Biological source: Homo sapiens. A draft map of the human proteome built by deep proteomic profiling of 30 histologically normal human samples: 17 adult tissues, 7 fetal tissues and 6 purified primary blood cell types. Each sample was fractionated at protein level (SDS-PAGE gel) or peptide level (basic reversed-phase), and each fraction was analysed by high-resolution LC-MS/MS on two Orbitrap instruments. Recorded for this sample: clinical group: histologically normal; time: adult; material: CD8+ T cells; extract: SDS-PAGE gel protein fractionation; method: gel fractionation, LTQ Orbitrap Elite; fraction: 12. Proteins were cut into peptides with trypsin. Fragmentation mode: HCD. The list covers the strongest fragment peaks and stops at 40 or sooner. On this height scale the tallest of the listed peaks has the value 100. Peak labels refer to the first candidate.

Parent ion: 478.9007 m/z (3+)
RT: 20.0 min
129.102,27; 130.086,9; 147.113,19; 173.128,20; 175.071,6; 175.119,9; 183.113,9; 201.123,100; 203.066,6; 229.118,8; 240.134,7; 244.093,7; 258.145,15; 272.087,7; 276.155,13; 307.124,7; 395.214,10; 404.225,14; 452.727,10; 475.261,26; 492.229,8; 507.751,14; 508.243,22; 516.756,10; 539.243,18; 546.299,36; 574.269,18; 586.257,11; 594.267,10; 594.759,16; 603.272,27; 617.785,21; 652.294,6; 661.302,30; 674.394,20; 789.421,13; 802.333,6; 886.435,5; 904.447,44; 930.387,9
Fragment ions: 175.119 = y1 +R | 404.225 = y4 +SAA | 475.261 = y5 +A | 546.299 = y6 +A | 674.394 = y7 +K | 789.421 = y8 +D | 395.214 = y8^2 | 904.447 = y9 +N[Deamidated] | 452.727 = y9^2 | 516.756 = y10^2 +Q | 574.269 = y11^2 +D | 617.785 = y12^2 +S | 661.302 = y13^2 +S | 201.123 = b2 +LS | 886.435 = y9-H2O | 507.751 = y10-H2O^2 | 508.243 = y10-NH3^2 | 652.294 = y13-H2O^2 | 183.113 = b2-H2O | 173.128 = a2 | 175.071 = int SS | 203.066 = int SD | 244.093 = int DQ
Best hit: LSSDQN[Deamidated]DKAASAAR (near certain)
Mods: deamidation on N6
Elemental formula: C56H95N19O25
Calculated mass: 1433.6747 Da
Error: +3.9 ppm
Protein: Lamin-B2 (LMNB2, Q03252)
Residues: 291-304
Precursor neutral mass: 1433.680 Da
Residues the ladder does not order: S11-A13